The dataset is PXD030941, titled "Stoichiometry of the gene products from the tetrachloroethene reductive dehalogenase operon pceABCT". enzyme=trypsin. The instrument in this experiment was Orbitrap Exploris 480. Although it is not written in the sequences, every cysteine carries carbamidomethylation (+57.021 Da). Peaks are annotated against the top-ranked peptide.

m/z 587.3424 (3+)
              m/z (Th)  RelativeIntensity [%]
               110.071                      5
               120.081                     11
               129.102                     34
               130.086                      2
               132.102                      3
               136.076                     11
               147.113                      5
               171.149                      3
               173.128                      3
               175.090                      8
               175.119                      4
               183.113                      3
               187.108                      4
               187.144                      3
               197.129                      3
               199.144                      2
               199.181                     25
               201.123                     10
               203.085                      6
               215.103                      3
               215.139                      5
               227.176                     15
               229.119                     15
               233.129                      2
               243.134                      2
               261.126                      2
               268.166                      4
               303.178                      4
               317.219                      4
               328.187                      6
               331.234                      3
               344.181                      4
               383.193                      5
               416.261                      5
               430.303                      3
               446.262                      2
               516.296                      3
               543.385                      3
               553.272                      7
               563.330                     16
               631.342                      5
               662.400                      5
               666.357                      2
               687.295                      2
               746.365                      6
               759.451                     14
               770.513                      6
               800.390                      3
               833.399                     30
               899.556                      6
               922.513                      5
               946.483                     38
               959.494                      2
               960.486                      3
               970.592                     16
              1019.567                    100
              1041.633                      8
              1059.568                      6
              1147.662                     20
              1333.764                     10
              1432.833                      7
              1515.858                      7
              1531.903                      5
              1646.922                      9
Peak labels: y1 175.119, y3 303.178, y4 416.261, y5 563.330, y6 662.400, y7 759.451, y8 922.513, y9 1019.567, y10 1147.662, y12 1333.764, y13 1432.833, y14 1531.903, y15 1646.922, b2 229.119, b3 328.187, a2 201.123, int. VV-CO 171.149, int. VS 187.108, int. PV 197.129, int. VV 199.144, int. DV 215.103, int. PY-CO 233.129, int. PY 261.126, Imm-F 120.081, Imm-Y 136.076
What it could be:
* IDVVSVKPYPVFLGAR	0.99
Modifications: none
Elemental formula: C84H134N20O21
Mass error: +1.2 ppm
Precursor neutral mass: 1759.005 Da
Order not shown by the fragments: S5-V6, G14-A15
Likely interfering peptide: MAAENLLIGLK [z=2] - y1 147.113, b2 203.085, y3 317.219, y4 430.303, y5 543.385, y7 770.513, y8 899.556, y9 970.592, y10 1041.633